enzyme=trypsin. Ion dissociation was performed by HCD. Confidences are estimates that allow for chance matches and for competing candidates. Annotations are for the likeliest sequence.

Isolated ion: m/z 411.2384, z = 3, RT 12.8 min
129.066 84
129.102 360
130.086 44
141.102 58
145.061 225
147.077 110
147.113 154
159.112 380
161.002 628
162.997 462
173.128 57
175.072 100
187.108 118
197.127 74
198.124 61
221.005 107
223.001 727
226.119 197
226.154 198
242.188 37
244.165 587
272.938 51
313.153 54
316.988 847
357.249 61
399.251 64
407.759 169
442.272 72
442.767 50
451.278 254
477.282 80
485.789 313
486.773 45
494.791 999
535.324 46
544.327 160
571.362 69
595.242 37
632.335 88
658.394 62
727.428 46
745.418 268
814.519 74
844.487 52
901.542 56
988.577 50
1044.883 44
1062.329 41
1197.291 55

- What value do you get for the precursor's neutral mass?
  The value is 1230.693 Da, the product of (m/z − 1.00728) and 3.

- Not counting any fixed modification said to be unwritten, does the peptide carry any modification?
  No, none.

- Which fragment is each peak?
  y9^2 = 494.79; y2 = 244.17; internal SV-CO = 159.11; y1-H2O = 129.10; y9-H2O^2 = 485.79; y8^2 = 451.28; b2 = 145.06; y2-H2O = 226.15; b3-H2O = 226.12; y7^2 = 407.76; y10^2 = 544.33; y1 = 147.11; internal SV = 187.11; internal SS-CO = 147.08; internal SS = 175.07; y7 = 814.52; y8-H2O^2 = 442.27; y7-NH3^2 = 399.25; y3 = 357.25; y8 = 901.54; b4-H2O = 313.15; y9 = 988.58; y8-NH3^2 = 442.77; y10-H2O^2 = 535.32; y1-NH3 = 130.09; internal KL = 242.19

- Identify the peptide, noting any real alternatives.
  GSVSSSNKKLPK, 99%

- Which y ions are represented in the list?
  y1, y2, y3, y7, y8, y9 and y10.

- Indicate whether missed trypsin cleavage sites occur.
  Missed cleavage count: 2; located after K8 and K9.